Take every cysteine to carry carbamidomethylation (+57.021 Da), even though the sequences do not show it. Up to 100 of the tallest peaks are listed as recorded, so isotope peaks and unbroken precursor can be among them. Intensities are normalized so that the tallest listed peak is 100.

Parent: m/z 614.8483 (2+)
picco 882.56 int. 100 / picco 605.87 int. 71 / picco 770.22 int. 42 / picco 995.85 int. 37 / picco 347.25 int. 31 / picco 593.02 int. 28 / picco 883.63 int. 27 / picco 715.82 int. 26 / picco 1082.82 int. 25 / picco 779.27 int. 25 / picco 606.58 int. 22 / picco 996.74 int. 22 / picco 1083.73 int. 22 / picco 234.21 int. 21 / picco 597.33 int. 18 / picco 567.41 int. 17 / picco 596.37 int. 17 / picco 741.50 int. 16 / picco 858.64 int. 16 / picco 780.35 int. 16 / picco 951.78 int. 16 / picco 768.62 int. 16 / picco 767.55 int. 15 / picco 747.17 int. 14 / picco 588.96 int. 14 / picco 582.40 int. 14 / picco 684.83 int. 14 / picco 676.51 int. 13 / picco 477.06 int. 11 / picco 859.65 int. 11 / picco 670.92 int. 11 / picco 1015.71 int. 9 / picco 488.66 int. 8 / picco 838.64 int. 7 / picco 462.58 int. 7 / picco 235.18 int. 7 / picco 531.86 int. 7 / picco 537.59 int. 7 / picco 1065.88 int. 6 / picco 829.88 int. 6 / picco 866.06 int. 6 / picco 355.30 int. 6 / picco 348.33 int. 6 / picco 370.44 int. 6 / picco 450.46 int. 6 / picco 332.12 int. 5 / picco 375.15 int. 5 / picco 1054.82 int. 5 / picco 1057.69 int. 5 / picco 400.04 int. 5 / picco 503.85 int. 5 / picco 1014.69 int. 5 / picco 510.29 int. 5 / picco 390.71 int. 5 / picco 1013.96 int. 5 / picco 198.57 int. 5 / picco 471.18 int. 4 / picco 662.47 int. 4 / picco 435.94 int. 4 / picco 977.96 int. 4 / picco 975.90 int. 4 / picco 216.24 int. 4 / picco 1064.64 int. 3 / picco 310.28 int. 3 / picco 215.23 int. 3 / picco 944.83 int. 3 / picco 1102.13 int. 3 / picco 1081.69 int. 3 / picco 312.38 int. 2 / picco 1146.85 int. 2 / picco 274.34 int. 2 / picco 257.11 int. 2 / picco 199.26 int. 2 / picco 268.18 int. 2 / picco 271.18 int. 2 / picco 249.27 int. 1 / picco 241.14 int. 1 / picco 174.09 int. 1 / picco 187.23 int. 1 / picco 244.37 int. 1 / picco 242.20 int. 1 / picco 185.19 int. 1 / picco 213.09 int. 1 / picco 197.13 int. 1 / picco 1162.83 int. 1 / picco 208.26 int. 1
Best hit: TLRPVAEDLSK, almost certain
Error: -0.2 ppm
Intensity explained: 46%
Residues whose order the peaks leave open: T1-L2, P4-V5, A6-E7
Peak assignments: 234.21 = y2; 347.25 = y3; 662.47 = y6; 858.64 = y8; 1014.69 = y9; 215.23 = b2; 567.41 = b5; 767.55 = b7; 882.56 = b8; 995.85 = b9; 1082.82 = b10; 216.24 = y2-H2O; 450.46 = b4-H2O; 1064.64 = b10-H2O; 605.87 = parent-H2O^2; 859.65 = y8+i; 883.63 = b8+i; 996.74 = b9+i; 1083.73 = b10+i

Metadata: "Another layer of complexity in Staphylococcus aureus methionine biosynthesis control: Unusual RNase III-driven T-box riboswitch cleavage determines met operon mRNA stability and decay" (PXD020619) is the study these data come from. The sample under study is from Staphylococcus aureus subsp. aureus str. Newman. The sample: strain: Newman; material: cells; medium: chemically defined medium without methionine; treatment: methionine addition after methionine deprivation; dose: 10 mM methionine. The proteins were cleaved with trypsin. Fragment masses are of low resolution, good to about 0.5 m/z.